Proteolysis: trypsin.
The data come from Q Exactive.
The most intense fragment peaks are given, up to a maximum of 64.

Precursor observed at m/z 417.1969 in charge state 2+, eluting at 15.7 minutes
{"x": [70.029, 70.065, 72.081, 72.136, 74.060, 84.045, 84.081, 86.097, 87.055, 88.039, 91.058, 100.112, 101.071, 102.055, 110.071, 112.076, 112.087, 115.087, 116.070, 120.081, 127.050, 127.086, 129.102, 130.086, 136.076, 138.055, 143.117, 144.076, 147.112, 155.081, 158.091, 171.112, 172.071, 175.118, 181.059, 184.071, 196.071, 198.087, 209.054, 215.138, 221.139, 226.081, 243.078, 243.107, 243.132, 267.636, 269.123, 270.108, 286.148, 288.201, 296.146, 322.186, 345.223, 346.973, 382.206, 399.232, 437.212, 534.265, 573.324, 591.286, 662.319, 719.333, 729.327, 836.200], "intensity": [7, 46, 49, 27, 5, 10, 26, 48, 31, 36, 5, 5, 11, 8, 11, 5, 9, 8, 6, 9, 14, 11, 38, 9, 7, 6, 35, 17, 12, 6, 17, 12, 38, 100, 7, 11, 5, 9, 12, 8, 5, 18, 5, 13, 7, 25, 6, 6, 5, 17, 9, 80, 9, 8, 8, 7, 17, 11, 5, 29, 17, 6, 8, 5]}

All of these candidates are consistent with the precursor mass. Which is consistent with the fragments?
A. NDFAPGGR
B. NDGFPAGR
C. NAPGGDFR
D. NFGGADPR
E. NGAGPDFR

NGAGPDFR, listed as E. b and y ions with a match: 1 for A, 1 for B, 3 for C, 1 for D and 10 for E.

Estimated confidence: firm
Ion assignments: 175.118 -> y1, 322.186 -> y2, 437.212 -> y3, 534.265 -> y4, 267.636 -> y4++, 591.286 -> y5, 296.146 -> y5++, 662.319 -> y6, 172.071 -> b2, 243.107 -> b3, 158.091 -> y1-NH3, 226.081 -> b3-NH3, 87.055 -> a1, 144.076 -> a2, 127.086 -> internal-GP-CO, 155.081 -> internal-GP, 270.108 -> internal-GPD, 70.065 -> imm. P, 88.039 -> imm. D, 112.087 -> imm. R-NH3, 120.081 -> imm. F